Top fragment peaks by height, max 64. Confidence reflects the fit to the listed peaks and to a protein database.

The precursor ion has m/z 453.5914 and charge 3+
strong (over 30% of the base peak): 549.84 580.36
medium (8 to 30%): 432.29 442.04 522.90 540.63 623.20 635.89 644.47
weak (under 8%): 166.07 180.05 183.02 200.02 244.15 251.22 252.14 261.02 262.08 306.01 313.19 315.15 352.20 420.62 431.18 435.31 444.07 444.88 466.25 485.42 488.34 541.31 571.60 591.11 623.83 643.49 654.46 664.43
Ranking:
1. AQDIIDK(+8)NNALK(+8) (secure)
PTMs: a heavy SILAC label on K7 and a heavy SILAC label on K12
Molecular formula: C45[13C]12H99N13[15N]4O20
Calculated mass: 1357.7536 Da
Cleavages seen: 5 of 11
Protein match: Peptide chain release factor 2 (prfB, Q99VM1)
Location: 52-63
Protein's organism: Staphylococcus aureus
Measured neutral mass: 1357.752 Da
Order not fixed by the main ion series: D6-K12
What each peak is: 183.02 = b2-NH3 | 200.02 = b2 | 435.31 = y4-H2O | 466.25 = y8 2+ | 522.90 = y9 2+ | 541.31 = b5 | 580.36 = y10 2+ | 644.47 = y11 2+

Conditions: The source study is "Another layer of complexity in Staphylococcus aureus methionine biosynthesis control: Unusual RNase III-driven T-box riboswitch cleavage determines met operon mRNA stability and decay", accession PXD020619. Organism(s): Staphylococcus aureus subsp. aureus str. Newman. Experimental condition: strain: Newman; material: cells; medium: chemically defined medium without methionine; treatment: methionine addition after methionine deprivation; dose: 10 mM methionine. The protease here was trypsin. The fragment scans are low resolution (about ±0.5 m/z).